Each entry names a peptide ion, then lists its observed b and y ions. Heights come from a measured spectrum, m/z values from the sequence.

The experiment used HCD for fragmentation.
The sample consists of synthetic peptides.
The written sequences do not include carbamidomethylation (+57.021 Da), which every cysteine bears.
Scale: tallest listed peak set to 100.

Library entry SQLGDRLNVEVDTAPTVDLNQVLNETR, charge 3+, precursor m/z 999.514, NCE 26
175.119:3.3 "y1",
216.098:4.4 "b2",
276.167:3.1 "y2",
405.209:3.2 "y3",
519.252:12.3 "y4",
556.788:13.6 "b10^2+",
606.323:4.8 "b11^2+",
632.336:12.8 "y5",
663.836:5.6 "b12^2+",
714.360:10.6 "b13^2+",
731.405:5.9 "y6",
749.878:50.4 "b14^2+",
749.897:50.4 "y13^2+",
884.458:3.8 "b8",
973.506:14.4 "y8",
983.527:6.6 "b9",
1086.590:6.3 "y9",
1112.569:6.5 "b10",
1201.617:17.7 "y10",
1211.638:6.2 "b11",
1401.733:4.3 "y12",
1498.750:100.0 "b14",
1498.786:100.0 "y13"

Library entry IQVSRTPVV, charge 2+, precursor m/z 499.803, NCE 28
118.086:16.4 "y1",
217.155:5.8 "y2",
242.150:43.9 "b2",
286.182:11.3 "y5^2+",
441.264:4.8 "b8^2+",
658.388:17.5 "y6",
757.457:100.0 "y7",
881.520:8.4 "b8",
885.515:12.5 "y8"

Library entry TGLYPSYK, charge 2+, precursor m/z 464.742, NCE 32
147.113:7.1 "y1",
159.076:25.9 "b2",
247.634:1.3 "y4^2+",
272.160:18.8 "b3",
310.176:19.9 "y2",
329.166:2.0 "y5^2+",
397.208:14.2 "y3",
435.224:0.6 "b4",
494.261:100.0 "y4",
657.324:49.1 "y5",
770.408:14.9 "y6",
827.430:24.7 "y7"

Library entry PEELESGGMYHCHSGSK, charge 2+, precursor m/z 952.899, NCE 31
227.103:28.8 "b2",
356.145:80.8 "b3",
378.198:19.8 "y4",
469.229:20.9 "b4",
812.347:28.1 "y7",
839.851:67.1 "y15^2+",
975.410:52.2 "y8",
1163.472:29.2 "y10",
1307.526:100.0 "y12",
1436.568:26.3 "y13"

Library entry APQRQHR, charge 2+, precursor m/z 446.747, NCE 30
169.097:3.8 "b2",
175.119:100.0 "y1",
312.178:10.7 "y2",
359.691:10.3 "b6^2+",
362.702:4.1 "y5^2+",
411.228:16.9 "y6^2+",
440.236:9.6 "y3",
453.257:6.0 "b4",
581.315:9.5 "b5",
718.374:68.2 "b6"